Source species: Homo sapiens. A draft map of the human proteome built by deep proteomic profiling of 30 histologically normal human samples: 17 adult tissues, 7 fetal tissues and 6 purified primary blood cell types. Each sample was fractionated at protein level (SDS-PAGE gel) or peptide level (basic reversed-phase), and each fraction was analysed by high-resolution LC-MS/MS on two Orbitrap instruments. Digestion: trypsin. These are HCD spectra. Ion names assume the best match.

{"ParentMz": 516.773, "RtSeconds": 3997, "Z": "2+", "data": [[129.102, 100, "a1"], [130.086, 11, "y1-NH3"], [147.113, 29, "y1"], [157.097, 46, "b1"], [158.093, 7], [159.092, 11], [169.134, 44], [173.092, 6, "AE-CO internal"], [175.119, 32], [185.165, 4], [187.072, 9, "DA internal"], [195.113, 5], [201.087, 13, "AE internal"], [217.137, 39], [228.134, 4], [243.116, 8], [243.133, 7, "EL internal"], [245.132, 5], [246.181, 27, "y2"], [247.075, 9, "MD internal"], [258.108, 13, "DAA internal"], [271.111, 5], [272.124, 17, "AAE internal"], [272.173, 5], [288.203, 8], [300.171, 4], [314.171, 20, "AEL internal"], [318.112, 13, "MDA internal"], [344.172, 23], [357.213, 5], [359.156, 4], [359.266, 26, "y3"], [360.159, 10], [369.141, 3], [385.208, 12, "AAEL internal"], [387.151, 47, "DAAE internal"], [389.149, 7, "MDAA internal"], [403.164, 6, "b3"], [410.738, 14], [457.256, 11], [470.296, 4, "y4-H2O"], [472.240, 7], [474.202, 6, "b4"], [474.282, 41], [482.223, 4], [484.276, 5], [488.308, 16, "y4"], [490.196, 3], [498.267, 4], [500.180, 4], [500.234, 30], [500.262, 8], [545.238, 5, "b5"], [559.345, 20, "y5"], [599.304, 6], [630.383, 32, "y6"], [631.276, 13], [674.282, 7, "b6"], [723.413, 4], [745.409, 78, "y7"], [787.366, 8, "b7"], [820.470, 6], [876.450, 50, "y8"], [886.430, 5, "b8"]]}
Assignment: (+43.01)-LMDAAELVK (confidence 0.99)
Elemental formula: C44H77N11O15S; Theoretical neutral mass: 1031.5321 Da; Intensity explained: 63%